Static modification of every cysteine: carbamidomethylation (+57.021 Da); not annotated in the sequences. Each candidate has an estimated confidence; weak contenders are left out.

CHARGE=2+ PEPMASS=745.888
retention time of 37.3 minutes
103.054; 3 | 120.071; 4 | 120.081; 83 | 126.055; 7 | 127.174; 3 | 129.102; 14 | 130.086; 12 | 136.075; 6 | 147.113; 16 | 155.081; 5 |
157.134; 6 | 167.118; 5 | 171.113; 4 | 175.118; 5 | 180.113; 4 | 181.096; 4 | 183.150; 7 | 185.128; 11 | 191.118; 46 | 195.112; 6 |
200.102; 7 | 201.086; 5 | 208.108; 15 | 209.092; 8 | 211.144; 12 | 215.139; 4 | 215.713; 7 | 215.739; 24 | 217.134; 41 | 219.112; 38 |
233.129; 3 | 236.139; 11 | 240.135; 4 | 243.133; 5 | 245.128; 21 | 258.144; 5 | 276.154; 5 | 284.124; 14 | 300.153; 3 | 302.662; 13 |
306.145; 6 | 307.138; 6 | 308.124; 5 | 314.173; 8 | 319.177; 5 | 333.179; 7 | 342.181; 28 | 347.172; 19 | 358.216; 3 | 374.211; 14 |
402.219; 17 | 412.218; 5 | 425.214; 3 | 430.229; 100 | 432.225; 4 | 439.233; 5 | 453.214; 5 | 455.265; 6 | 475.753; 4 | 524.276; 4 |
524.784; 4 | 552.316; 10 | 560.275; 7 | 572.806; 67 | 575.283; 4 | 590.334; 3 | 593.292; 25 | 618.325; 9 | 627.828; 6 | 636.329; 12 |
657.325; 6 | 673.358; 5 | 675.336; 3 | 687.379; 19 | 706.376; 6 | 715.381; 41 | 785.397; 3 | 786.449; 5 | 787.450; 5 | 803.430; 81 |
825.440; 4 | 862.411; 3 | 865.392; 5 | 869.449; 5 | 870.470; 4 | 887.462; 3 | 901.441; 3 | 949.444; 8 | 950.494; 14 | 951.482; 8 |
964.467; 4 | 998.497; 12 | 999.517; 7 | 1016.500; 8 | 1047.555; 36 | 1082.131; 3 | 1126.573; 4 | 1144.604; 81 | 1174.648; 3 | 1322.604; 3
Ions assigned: y1 at 147.11, y2 at 276.15, y3 at 333.18, y4 at 430.23, y5 at 593.29, y6 at 706.38, y7 at 803.43, y7 2+ at 402.22, y8 at 950.49, y8 2+ at 475.75, y9 at 1047.56, y9 2+ at 524.28, y10 at 1144.60, y10 2+ at 572.81, b2 at 219.11, b3 at 347.17, b7 at 785.40, y1-H2O at 129.10, y1-NH3 at 130.09, y2-H2O at 258.14, y4-H2O at 412.22, y5-H2O at 575.28, y11-H2O 2+ at 627.83, a2 at 191.12, a3 at 319.18, internal-PG at 155.08, internal-PP-CO at 167.12, internal-PL-CO at 183.15, internal-PP at 195.11, internal-AQ at 200.10, internal-PL at 211.14, internal-PF-CO at 217.13, internal-PF at 245.13, internal-PGE at 284.12, internal-PPF at 342.18, internal-PLY at 374.21, internal-PPFP at 439.23, internal-PFPL at 455.27, internal-PPFPL at 552.32, internal-PFPLY at 618.33, internal-PLYPGE at 657.33, internal-PPFPLY at 715.38, imm(F) at 120.08, imm(Y) at 136.08
Likeliest peptide: FAQPPFPLYPGEK
Reliability: 99%
PTMs: none | Elemental formula: C74H103N15O18 | Bonds covered: 11 of 12 | Neutral mass: 1489.761 Da
Another precursor seems to contribute: IAELEM[Oxidation]LLQQER (2+, m/z 744.89): y1 at 175.12, b2 at 185.13, b3 at 314.17, y4 at 560.28, y5 at 673.36, y6 at 786.45

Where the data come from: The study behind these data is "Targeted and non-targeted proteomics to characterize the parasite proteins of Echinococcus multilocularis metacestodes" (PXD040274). Organism of origin: Echinococcus multilocularis. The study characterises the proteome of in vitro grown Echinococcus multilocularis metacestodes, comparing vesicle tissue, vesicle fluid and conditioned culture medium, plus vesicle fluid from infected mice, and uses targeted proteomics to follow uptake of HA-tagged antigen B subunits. Sample details: material: metacestode vesicle tissue; method: nanoLC C18, Q Exactive, data-dependent label-free. The protease used was trypsin. Fragmentation type: HCD.